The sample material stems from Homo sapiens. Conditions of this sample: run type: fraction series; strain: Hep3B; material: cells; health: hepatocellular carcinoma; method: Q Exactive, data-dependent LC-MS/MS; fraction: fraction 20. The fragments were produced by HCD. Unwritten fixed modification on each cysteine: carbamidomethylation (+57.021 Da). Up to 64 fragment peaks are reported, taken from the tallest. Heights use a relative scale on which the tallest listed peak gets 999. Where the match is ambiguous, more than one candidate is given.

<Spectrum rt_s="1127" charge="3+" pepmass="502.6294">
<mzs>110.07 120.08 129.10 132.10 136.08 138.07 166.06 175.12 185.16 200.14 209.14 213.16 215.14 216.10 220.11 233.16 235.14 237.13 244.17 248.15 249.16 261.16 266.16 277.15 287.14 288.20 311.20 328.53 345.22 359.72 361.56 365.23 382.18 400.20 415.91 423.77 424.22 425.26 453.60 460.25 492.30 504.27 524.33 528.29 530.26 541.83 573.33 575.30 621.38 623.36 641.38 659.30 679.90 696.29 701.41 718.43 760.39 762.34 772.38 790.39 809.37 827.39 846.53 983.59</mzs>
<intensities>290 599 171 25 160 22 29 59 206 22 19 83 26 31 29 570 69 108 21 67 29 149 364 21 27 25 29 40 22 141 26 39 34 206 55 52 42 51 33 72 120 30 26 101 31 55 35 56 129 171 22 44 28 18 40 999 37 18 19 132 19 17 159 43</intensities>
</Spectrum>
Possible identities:
1. FIYVHKPPVHIR (prob. 0.99)
Elemental formula: C74H112N20O14; Cleavages seen: 11 of 11; Source protein: FACT complex subunit SSRP1 (SSRP1, Q08945); Location: 359-370; Neutral mass: 1504.866 Da
Ions assigned:
110.07  imm(H)
120.08  imm(F)
136.08  imm(Y)
175.12  y1
209.14  int. VH-CO
233.16  a2
237.13  int. VH
249.16  int. IY-CO
261.16  b2
266.16  int. HK
277.15  int. IY
288.20  y2
311.20  y5²⁺
359.72  y6²⁺
361.56  y9³⁺
365.23  int. VHK
400.20  int. YVH
415.91  y10³⁺
423.77  y7²⁺
424.22  b3
425.26  y3
453.60  y11³⁺
492.30  y8²⁺
524.33  y4
528.29  int. YVHK
541.83  y9²⁺
621.38  y5
623.36  y10²⁺
679.90  y11²⁺
701.41  y6-NH3
718.43  y6
846.53  y7
983.59  y8